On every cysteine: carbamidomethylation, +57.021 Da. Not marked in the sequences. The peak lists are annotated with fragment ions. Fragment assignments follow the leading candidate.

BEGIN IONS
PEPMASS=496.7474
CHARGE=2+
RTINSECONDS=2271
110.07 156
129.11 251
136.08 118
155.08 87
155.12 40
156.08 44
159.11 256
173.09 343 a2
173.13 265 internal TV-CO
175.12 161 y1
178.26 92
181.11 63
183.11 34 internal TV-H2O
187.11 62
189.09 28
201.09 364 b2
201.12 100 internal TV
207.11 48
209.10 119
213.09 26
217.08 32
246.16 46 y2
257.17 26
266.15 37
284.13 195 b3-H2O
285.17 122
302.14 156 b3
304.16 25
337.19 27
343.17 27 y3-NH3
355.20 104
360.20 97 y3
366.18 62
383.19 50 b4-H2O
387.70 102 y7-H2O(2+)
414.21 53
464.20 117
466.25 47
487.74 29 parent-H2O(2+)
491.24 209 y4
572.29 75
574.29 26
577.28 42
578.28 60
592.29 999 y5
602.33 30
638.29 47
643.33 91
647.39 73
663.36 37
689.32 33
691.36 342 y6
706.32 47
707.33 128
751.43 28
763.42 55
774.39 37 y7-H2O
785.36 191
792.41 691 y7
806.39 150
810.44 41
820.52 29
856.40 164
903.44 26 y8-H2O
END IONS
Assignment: AETVTMNAR, 0.99
Mods: none
Monoisotopic mass: 991.4757 Da
Matched intensity: 56%
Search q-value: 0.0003
From protein: Probable mercury(II) reductase protein (RHE_PE00270, Q2K0R0)
Position in protein: 87-95

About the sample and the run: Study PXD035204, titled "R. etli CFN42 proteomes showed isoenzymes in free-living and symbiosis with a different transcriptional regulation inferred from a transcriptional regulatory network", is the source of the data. The sample originates from Rhizobium etli CFN 42. Sample conditions: strain: CFN42; material: bacteroids from root nodules; setting: symbiosis with Phaseolus vulgaris; time: 18 days post-inoculation. Protein digestion was performed with trypsin. Acquired on LTQ with HCD.